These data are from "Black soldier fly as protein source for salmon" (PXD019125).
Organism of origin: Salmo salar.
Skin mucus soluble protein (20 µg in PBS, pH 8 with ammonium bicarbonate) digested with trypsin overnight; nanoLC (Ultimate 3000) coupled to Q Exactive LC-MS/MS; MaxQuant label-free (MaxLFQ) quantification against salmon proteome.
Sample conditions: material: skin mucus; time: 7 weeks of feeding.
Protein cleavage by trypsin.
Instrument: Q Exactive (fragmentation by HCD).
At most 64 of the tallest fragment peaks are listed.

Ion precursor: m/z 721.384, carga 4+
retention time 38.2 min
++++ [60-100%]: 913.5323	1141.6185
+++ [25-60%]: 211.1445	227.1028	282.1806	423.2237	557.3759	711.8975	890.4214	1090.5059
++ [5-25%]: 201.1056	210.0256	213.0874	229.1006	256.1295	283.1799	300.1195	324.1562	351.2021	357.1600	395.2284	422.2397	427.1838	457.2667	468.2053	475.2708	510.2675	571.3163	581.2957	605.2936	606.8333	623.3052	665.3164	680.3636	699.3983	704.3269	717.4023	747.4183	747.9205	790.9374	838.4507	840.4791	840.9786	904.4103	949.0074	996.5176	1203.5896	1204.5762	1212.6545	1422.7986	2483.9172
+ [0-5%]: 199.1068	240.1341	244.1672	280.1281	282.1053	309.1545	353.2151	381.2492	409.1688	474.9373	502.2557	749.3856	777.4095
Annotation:
- int(PE-CO), 199.11
- int(PM-CO), 201.11
- int(PL), 211.14
- int(PD), 213.09
- int(PE), 227.10
- int(PM), 229.10
- int(SPA), 256.13
- b3-H2O, 280.13
- int(PAI), 282.18
- int(PDS), 300.12
- int(PEP), 324.16
- int(PVC(cam)), 357.16
- int(PAIV), 381.25
- b4-H2O, 409.17
- int(PEPV), 423.22
- b4, 427.18
- y8^2, 457.27
- y13^3, 474.94
- y13^3 13C, 475.27
- y5, 557.38
- y10^2, 571.32
- int(PDSPAI), 581.30
- b6-H2O, 605.29
- y11^2, 606.83
- b6, 623.31
- y13^2, 711.90
- y6, 717.40
- y14^2, 747.42
- y15^2, 790.94
- y16^2, 840.48
- b9-H2O, 904.41
- y8, 913.53
- b11, 1090.51
- y10, 1141.62
- b12, 1203.59
- y11, 1212.65
- y13, 1422.80
Putative peptide: EAPEPVPDSPAIVSAPLAPMPVC(cam)PGKKK (prob. 0.90)
Molecular formula: C129H212N32O38S2
Theoretical neutral mass: 2881.5082 Da
Share of listed intensity explained: 76%
Cleavages seen: 12 of 27
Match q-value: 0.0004
Source protein: Alpha-2-HS-glycoprotein 2 (ahsg2, A0A1S3R078)
Location: 349-376
Residues whose order the peaks leave open: E1-E4, P5-V6, P7-A11, P16-L17, P19-M20, P21-V22, P24-K28